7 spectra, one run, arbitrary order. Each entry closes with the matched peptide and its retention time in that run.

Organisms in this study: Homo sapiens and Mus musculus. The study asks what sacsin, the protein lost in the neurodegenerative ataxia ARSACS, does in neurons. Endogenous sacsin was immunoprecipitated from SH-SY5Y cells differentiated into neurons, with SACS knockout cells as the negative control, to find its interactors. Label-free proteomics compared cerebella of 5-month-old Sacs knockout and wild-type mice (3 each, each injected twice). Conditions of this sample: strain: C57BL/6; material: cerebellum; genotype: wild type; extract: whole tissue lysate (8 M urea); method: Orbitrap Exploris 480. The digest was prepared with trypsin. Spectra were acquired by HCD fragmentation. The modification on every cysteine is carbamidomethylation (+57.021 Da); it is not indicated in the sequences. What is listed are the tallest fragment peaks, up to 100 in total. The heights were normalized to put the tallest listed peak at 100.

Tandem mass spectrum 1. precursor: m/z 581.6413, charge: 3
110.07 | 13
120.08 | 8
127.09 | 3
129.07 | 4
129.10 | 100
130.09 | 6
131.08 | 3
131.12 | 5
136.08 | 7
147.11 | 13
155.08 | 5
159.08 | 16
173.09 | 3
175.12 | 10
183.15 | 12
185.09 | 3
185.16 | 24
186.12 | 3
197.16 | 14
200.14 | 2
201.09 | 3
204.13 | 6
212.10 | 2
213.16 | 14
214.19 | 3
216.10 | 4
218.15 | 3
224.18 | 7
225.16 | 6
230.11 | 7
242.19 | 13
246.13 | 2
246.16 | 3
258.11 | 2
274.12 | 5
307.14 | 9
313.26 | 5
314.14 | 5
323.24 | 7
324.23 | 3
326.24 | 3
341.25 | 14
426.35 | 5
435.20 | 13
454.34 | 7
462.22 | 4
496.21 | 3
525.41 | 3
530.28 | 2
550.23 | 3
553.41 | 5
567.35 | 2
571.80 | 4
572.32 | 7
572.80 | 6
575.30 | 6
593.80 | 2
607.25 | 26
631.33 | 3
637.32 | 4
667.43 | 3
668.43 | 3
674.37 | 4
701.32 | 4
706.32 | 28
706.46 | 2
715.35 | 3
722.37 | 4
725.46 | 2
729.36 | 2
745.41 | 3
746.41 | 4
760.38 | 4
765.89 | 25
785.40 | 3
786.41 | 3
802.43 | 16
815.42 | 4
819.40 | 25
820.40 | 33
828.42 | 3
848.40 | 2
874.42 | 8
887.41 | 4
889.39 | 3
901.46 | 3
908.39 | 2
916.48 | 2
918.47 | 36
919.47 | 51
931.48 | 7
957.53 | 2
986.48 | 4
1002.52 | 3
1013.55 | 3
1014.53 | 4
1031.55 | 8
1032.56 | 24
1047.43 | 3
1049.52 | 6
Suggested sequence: LVSAVSHMHDVGVVHR
Assignment confidence: confident
Peaks accounted for:
110.07 H immonium
175.12 y1
185.16 a2
213.16 b2
567.35 y5
593.80 y10(2+)
637.32 y11(2+)
722.37 y13(2+)
765.89 y14(2+)
815.42 y15(2+)
901.46 y8-17
918.47 y8
1049.52 y9
Another precursor seems to contribute: TGAEGAVLDEAK (2+), giving y1 147.11, b2 159.08, y2 218.15, b3 230.11, y4 462.22, y5 575.30, y7 745.41, y8 802.43
RT (min): 25.9

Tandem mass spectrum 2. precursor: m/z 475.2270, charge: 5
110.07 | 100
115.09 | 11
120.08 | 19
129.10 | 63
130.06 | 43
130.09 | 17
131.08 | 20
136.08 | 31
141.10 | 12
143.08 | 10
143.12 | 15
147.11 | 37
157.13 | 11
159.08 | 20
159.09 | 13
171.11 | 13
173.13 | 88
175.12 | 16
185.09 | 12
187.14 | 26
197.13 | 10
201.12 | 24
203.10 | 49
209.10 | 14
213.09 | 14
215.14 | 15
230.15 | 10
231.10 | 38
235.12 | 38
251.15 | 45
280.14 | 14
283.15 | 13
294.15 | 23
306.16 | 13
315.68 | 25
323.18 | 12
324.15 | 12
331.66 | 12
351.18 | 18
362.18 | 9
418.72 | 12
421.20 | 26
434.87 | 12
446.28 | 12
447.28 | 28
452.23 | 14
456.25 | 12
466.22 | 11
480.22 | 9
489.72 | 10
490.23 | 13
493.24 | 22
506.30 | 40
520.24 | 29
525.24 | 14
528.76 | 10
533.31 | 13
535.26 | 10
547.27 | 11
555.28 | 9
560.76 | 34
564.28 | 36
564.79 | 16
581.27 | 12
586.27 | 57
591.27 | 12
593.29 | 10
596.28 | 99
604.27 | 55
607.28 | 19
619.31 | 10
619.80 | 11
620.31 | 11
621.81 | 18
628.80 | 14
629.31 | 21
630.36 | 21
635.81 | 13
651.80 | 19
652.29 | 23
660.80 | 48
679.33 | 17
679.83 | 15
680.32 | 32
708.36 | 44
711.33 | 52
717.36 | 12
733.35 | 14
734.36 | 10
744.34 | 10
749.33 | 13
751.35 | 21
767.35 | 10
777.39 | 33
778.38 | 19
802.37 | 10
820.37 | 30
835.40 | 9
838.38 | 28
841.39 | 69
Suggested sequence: APHWTSASLTEAAAHPHSPEM(ox)K
Assignment confidence: confident
Peaks accounted for:
110.07 H immonium
129.10 y1-18
130.09 y1-17
141.10 a2
147.11 y1
159.09 W immonium
230.15 y2-64
280.14 internal-AAH
294.15 y2
306.16 b3
331.66 b6-18(2+)
351.18 internal-AAAH
421.20 y7(2+)
456.25 y4-64
489.72 y8(2+)
520.24 y4
525.24 y9(2+)
528.76 y10-64(2+)
560.76 y10(2+)
564.28 y11-64(2+)
593.29 b5
596.28 y11(2+)
607.28 y5
628.80 y12-64(2+)
629.31 y12-64(2+) isotope
651.80 y12-18(2+)
652.29 y12-17(2+)
660.80 y12(2+)
679.33 y13-64(2+)
711.33 y13(2+)
733.35 b7-18
744.34 y6
751.35 b7
777.39 y7-64
820.37 b8-18
838.38 b8
841.39 y7
Another precursor seems to contribute: KM(ox)DVGGLSDPYVK (3+), giving b4 490.23, y4 506.30, y6 708.36, b7 717.36
RT (min): 29.3

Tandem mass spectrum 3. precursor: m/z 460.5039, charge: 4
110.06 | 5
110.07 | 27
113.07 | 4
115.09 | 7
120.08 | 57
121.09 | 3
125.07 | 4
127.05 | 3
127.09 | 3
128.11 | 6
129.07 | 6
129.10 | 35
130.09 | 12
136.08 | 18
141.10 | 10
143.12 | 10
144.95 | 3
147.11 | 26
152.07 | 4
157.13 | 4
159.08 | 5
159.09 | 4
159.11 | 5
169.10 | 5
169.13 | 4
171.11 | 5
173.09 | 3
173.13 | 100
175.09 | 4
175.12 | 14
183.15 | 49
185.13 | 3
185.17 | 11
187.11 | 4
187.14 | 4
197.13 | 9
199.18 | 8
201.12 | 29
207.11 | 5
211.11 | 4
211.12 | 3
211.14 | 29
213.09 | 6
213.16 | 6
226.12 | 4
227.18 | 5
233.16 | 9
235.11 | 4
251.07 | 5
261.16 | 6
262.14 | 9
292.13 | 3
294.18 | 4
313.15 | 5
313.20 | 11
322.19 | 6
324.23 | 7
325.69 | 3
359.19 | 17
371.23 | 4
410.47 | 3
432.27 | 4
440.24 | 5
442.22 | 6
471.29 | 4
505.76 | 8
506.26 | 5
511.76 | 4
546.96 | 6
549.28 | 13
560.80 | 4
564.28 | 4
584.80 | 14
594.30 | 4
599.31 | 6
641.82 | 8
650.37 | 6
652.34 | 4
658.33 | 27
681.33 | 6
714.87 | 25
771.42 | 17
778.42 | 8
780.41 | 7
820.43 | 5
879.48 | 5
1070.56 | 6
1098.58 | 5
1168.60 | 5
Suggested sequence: TVPLLFASMVQRHPDK
Assignment confidence: confident
Peaks accounted for:
110.07 H immonium
120.08 F immonium
121.09 F immonium isotope
129.10 y1-18
130.09 y1-17
147.11 y1
159.08 internal-AS
169.13 internal-VP-28
173.13 a2
183.15 internal-PL-28
197.13 internal-VP
199.18 internal-LL-28
201.12 b2
211.14 internal-PL
213.09 internal-PD
227.18 internal-LL
233.16 internal-LF-28
261.16 internal-LF
262.14 y2
324.23 internal-PLL
359.19 y3
410.47 y14(4+)
440.24 y7(2+)
505.76 y8(2+)
546.96 y14(3+)
549.28 y9(2+)
584.80 y10(2+)
652.34 y5
658.33 y11(2+)
714.87 y12(2+)
771.42 y13(2+)
780.41 y6
879.48 y7
1168.60 y10
RT (min): 54.4

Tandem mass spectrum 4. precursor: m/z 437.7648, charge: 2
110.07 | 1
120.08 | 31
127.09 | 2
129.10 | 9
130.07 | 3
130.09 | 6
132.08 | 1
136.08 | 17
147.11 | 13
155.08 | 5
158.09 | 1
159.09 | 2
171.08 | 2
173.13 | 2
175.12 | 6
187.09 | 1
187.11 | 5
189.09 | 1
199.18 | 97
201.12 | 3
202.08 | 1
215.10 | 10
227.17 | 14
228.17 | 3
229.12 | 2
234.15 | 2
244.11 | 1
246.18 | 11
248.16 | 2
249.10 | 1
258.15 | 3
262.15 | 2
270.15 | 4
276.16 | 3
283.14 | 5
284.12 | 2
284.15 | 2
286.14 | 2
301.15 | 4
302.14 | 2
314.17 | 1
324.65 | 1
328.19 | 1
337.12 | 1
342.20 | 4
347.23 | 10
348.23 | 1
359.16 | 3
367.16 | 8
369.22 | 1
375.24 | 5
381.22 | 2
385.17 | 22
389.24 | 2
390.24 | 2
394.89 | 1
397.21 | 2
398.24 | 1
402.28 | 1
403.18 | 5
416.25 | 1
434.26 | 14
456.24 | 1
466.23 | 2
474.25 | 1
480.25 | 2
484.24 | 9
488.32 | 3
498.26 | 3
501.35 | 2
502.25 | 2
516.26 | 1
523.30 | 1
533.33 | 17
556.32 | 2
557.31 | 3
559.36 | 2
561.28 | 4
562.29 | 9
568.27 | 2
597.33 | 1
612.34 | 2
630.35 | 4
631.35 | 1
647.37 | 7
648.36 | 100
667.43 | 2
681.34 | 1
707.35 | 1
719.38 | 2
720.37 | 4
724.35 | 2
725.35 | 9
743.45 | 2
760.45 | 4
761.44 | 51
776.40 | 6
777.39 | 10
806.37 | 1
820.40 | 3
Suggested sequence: IIDVSTVK
Assignment confidence: confident
Peaks accounted for:
129.10 y1-18
130.09 y1-17
147.11 y1
171.08 internal-ST-18
173.13 internal-TV-28
187.11 internal-VS
189.09 internal-ST
199.18 a2
201.12 internal-TV
215.10 internal-DV
227.17 b2
229.12 internal-ID
246.18 y2
302.14 internal-DVS
328.19 internal-IDV
342.20 b3
347.23 y3
403.18 internal-DVST
416.25 y4-18
434.26 y4
533.33 y5
648.36 y6
761.44 y7
RT (min): 28.1

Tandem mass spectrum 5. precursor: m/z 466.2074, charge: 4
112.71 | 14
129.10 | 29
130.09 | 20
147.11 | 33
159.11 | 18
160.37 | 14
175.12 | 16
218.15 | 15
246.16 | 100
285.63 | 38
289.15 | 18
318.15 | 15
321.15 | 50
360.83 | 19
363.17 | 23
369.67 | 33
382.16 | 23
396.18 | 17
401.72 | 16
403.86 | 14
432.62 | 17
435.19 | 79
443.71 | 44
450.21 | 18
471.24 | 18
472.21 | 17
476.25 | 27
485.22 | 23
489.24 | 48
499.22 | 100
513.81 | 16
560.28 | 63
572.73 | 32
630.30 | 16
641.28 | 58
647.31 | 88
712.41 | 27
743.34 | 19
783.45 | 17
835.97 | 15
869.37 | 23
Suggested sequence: M(ox)RHEAPMQM(ox)ASAQDAR
Assignment confidence: confident
Peaks accounted for:
175.12 y1
246.16 y2
285.63 b4(2+)
321.15 b5(2+)
369.67 b6(2+)
382.16 b9(3+)
435.19 b7(2+)
471.24 y4-18
472.21 y4-17
489.24 y4
499.22 b8(2+)
560.28 y5
572.73 b9(2+)
641.28 b5
647.31 y6
869.37 b7
RT (min): 14.1

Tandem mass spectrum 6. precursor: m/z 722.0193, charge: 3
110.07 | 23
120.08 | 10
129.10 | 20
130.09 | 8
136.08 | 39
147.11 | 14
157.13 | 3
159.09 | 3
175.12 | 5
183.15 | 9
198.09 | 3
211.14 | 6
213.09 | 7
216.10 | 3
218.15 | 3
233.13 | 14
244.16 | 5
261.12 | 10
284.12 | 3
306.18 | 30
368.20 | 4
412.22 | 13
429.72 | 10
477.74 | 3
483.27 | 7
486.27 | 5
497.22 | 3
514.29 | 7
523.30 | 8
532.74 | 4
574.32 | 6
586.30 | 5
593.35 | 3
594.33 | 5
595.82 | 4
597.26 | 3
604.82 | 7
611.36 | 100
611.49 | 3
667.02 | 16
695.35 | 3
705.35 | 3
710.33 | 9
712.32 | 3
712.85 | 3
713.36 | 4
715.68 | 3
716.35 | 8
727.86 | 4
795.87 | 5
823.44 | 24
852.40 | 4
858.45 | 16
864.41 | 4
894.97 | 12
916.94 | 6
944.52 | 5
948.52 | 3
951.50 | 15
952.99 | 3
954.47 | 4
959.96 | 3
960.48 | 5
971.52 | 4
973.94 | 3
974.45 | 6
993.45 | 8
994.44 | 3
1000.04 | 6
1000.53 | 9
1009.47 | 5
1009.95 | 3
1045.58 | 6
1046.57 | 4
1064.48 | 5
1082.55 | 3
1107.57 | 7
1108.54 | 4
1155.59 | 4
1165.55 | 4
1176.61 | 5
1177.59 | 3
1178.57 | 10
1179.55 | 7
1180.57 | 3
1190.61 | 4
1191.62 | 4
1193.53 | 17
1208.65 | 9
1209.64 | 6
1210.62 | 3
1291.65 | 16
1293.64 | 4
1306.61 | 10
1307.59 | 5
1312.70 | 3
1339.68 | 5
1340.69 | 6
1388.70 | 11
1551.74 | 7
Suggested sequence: TYRGMTPGEAEIHFLENAK
Assignment confidence: confident
Peaks accounted for:
110.07 H immonium
120.08 F immonium
129.10 y1-18
130.09 y1-17
136.08 Y immonium
147.11 y1
218.15 y2
284.12 internal-PGE
429.72 y7(2+)
486.27 y8(2+)
497.22 b9(2+)
532.74 b10(2+)
574.32 y5
586.30 y10(2+)
597.26 b11(2+)
710.33 b6
716.35 parent-17(3+)
727.86 y13(2+)
795.87 b14(2+)
852.40 b15(2+)
858.45 y7
864.41 b8
916.94 b16(2+)
971.52 y8
973.94 b17(2+)
974.45 b17(2+) isotope
993.45 b9
1009.47 b18(2+)
1064.48 b10
1082.55 y9-18
1193.53 b11
1306.61 b12
1339.68 y12-18
1340.69 y12-18 isotope
RT (min): 50.4

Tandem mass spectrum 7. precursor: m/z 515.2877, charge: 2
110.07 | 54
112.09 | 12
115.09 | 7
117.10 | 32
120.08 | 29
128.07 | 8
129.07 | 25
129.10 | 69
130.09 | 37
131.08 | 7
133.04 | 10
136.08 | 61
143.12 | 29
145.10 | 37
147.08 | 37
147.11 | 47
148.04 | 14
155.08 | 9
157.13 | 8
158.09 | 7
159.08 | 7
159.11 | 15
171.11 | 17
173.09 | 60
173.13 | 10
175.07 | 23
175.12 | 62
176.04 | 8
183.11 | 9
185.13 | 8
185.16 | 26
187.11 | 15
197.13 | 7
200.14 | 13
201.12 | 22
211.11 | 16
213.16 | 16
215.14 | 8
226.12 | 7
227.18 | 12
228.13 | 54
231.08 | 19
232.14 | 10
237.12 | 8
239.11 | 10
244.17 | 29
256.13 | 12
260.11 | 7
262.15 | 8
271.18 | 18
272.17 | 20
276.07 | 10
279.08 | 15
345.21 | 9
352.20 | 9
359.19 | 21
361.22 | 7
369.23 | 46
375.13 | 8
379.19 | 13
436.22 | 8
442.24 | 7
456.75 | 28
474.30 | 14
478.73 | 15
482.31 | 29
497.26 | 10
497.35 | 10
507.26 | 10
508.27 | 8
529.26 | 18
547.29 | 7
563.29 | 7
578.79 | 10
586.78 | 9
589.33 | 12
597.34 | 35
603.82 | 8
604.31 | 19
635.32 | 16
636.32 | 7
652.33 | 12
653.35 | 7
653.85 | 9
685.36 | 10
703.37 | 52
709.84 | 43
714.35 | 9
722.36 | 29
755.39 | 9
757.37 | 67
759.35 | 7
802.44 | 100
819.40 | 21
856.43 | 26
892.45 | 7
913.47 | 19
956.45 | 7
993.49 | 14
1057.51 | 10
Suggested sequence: VQVNDIVSR
Assignment confidence: confident
Peaks accounted for:
112.09 R-17 immonium
158.09 y1-17
175.12 y1
200.14 a2
211.11 b2-17
228.13 b2
262.15 y2
361.22 y3
456.75 y8-18(2+)
474.30 y4
589.33 y5
652.33 b6-17
685.36 y6-18
703.37 y6
802.44 y7
913.47 y8-17
RT (min): 29.4